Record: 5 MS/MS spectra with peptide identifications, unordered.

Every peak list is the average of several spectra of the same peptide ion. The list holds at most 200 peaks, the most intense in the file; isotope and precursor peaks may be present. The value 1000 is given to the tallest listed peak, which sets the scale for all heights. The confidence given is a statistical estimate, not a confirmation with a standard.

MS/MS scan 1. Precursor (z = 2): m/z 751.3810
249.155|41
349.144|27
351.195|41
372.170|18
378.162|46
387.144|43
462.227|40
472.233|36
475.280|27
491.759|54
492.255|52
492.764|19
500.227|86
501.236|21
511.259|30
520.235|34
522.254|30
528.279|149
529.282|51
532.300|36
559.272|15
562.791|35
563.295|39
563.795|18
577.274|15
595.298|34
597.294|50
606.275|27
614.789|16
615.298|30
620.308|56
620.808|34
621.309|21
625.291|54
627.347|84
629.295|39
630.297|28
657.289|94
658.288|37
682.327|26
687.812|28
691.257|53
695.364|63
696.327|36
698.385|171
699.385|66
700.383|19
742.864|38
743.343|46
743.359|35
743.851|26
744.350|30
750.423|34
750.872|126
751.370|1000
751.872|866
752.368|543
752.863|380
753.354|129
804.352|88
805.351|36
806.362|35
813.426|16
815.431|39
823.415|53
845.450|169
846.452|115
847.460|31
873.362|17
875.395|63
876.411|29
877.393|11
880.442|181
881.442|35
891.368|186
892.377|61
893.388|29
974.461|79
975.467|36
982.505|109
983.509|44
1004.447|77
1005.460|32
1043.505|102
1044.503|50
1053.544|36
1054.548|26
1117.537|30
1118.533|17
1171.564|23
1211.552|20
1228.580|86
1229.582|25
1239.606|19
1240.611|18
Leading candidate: YVDAAHFAVPQGAR
Conf.: 99%
Identified fragments:
378.16,b3
491.76,y9 2+
492.26,y9 2+ 13C
492.76,y9 2+ 13C2
511.26,y5-NH3
520.24,b5
528.28,y5
529.28,y5 13C
562.79,y11 2+
563.30,y11 2+ 13C
563.80,y11 2+ 13C2
620.31,y12 2+
620.81,y12 2+ 13C
621.31,y12 2+ 13C2
627.35,y6
629.30,a6
630.30,a6 13C
657.29,b6
658.29,b6 13C
698.39,y7
699.39,y7 13C
700.38,y7 13C2
742.86,prec-NH3 2+
743.36,prec-NH3 2+ 13C
743.85,prec-NH3 2+ 13C2
744.35,prec-NH3 2+ 13C3
751.37,prec 2+
751.87,prec 2+ 13C
752.37,prec 2+ 13C2
752.86,prec 2+ 13C3
804.35,b7
805.35,b7 13C
806.36,b7 13C2
845.45,y8
846.45,y8 13C
847.46,y8 13C2
875.40,b8
876.41,b8 13C
974.46,b9
975.47,b9 13C
982.51,y9
983.51,y9 13C
1053.54,y10
1054.55,y10 13C
1239.61,y12
1240.61,y12 13C

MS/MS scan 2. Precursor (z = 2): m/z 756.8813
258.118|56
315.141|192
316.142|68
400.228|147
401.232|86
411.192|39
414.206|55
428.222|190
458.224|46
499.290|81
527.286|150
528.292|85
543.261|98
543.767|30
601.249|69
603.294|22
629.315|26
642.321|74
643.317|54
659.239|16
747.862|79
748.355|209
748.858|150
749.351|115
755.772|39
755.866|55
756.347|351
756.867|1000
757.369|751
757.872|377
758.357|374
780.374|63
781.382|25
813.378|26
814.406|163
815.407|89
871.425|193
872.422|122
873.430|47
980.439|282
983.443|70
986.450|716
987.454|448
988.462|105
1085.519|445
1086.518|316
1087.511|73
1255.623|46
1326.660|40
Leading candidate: WAGIVN[+0.9840]GGGGGSVGAPR
Conf.: 99%
Identified fragments:
258.12,b2
315.14,b3
316.14,b3 13C
400.23,y4
401.23,y4 13C
428.22,b4
499.29,y5
527.29,b5
528.29,b5 13C
543.26,y13 2+
543.77,y13 2+ 13C
642.32,b6
643.32,b6 13C
747.86,prec-H2O 2+
748.36,prec-NH3 2+
748.86,prec-NH3 2+ 13C
749.35,prec-NH3 2+ 13C2
756.87,prec 2+
757.37,prec 2+ 13C
757.87,prec 2+ 13C2
813.38,b9
814.41,y10
815.41,y10 13C
871.43,y11
872.42,y11 13C
873.43,y11 13C2
986.45,y12
987.45,y12 13C
988.46,y12 13C2
1085.52,y13
1086.52,y13 13C
1087.51,y13 13C2
1255.62,y15
1326.66,y16

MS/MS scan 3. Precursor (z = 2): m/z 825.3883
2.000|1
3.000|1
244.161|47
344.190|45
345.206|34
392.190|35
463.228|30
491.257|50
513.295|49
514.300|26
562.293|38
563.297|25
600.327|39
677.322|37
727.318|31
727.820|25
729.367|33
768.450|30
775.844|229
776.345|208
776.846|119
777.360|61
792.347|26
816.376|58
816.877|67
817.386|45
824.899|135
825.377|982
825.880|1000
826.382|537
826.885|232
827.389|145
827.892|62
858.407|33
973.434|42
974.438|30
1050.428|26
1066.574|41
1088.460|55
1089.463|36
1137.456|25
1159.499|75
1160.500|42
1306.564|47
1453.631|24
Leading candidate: VPFFADDEESPATPK
Conf.: 99%
Identified fragments:
244.16,y2
344.19,b3
345.21,y3
392.19,int. PFF
463.23,int. PFFA
491.26,b4
513.30,y5
514.30,y5 13C
562.29,b5
563.30,b5 13C
600.33,y6
677.32,b6
727.32,y13 2+
727.82,y13 2+ 13C
729.37,y7
775.84,y14 2+
776.35,y14 2+ 13C
776.85,y14 2+ 13C2
777.36,y14 2+ 13C3
792.35,b7
816.38,prec-H2O 2+
816.88,prec-H2O 2+ 13C
817.39,prec-H2O 2+ 13C2
825.38,prec 2+
825.88,prec 2+ 13C
826.38,prec 2+ 13C2
826.89,prec 2+ 13C3
858.41,y8
973.43,y9
974.44,y9 13C
1050.43,b9
1088.46,y10
1089.46,y10 13C
1137.46,b10
1159.50,y11
1160.50,y11 13C
1306.56,y12
1453.63,y13

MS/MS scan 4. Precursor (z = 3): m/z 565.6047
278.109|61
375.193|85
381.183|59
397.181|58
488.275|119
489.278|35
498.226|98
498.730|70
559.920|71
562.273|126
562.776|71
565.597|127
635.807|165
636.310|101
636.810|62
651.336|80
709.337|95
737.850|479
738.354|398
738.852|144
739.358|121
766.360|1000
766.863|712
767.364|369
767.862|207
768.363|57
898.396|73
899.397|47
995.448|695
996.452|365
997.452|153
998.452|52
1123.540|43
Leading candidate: YGGFFKPC[+57.0215]SYLAER
Conf.: 99%
Identified fragments:
278.11,b3
375.19,y3
488.28,y4
489.28,y4 13C
498.23,y8 2+
498.73,y8 2+ 13C
559.92,prec-NH3 3+
562.27,y9 2+
562.78,y9 2+ 13C
565.60,prec 3+
635.81,y10 2+
636.31,y10 2+ 13C
636.81,y10 2+ 13C2
651.34,y5
709.34,y11 2+
737.85,y12 2+
738.35,y12 2+ 13C
738.85,y12 2+ 13C2
739.36,y12 2+ 13C3
766.36,y13 2+
766.86,y13 2+ 13C
767.36,y13 2+ 13C2
767.86,y13 2+ 13C3
898.40,y7
899.40,y7 13C
995.45,y8
996.45,y8 13C
997.45,y8 13C2
998.45,y8 13C3
1123.54,y9

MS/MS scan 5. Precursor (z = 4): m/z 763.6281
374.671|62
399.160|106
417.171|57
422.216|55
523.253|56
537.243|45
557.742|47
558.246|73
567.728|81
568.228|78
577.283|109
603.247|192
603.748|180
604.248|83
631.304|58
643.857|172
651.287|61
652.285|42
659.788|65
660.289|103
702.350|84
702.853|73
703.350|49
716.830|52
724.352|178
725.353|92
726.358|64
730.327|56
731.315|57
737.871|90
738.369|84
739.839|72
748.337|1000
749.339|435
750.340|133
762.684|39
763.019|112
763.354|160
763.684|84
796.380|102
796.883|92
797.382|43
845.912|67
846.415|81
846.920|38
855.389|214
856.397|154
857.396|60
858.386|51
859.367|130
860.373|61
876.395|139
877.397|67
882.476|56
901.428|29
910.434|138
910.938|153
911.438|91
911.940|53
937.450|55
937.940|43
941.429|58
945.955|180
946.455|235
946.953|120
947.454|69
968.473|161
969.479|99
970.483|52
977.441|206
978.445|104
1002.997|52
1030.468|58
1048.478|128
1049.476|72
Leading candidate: WTEPGQEIDVHSVIVEALATQPNDSTSK
Conf.: 99%
Identified fragments:
374.67,y7 2+
399.16,b3-H2O
417.17,b3
422.22,y4
537.24,y5
651.29,y6
652.29,y6 13C
730.33,y7-H2O
731.32,y7-NH3
739.84,b13 2+
748.34,y7
749.34,y7 13C
750.34,y7 13C2
796.38,b14 2+
796.88,b14 2+ 13C
797.38,b14 2+ 13C2
845.91,b15 2+
846.42,b15 2+ 13C
846.92,b15 2+ 13C2
858.39,y8-H2O
859.37,y8-NH3
860.37,y8-NH3 13C
876.40,y8
877.40,y8 13C
901.43,b16-H2O 2+
910.43,b16 2+
910.94,b16 2+ 13C
911.44,b16 2+ 13C2
911.94,b16 2+ 13C3
937.45,b17-NH3 2+
937.94,b17-NH3 2+ 13C
941.43,b8
945.96,b17 2+
946.46,b17 2+ 13C
946.95,b17 2+ 13C2
947.45,b17 2+ 13C3
977.44,y9
978.45,y9 13C
1030.47,y10-H2O
1048.48,y10
1049.48,y10 13C

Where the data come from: The specimen is from Zea mays. The fragmentation method was CID.